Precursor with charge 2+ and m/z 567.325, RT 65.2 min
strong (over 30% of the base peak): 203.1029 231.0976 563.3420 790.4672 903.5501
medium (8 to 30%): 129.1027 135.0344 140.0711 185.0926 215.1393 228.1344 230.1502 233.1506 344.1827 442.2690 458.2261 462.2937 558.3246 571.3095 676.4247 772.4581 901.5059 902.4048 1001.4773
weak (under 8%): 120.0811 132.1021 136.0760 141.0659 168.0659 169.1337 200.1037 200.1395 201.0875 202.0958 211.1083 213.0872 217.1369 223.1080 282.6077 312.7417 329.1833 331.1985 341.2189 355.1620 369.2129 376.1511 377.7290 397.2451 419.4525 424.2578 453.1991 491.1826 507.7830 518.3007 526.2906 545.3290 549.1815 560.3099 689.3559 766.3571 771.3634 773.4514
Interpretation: TEINITKTTI (99%)
Molecular formula: C49H88N12O18 | Monoisotopic mass: 1132.6340 Da | Matched intensity: 71% | Cleavages seen: 7 of 9 | Source protein: Desmoplakin (DSP, P15924) | Taxon: Homo sapiens | Stretches of unproven order: T1-E2, K7-T8
Matched peaks:
132.10 → y1
233.15 → y2
462.29 → y4
563.34 → y5
676.42 → y6
790.47 → y7
903.55 → y8
231.10 → b2
344.18 → b3
458.23 → b4
571.31 → b5
901.51 → b8
215.14 → y2-H2O
545.33 → y5-H2O
772.46 → y7-H2O
213.09 → b2-H2O
203.10 → a2
558.32 → precursor-H2O++
200.14 → int. IN-CO
228.13 → int. IN
230.15 → int. TK
329.18 → int. NIT
331.20 → int. TKT
341.22 → int. INI
442.27 → int. INIT

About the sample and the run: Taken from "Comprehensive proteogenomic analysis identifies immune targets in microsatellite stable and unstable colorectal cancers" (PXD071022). The sample is from Homo sapiens. Peptides analyzed as is, no protease digest. MS/MS acquired on Orbitrap Ascend.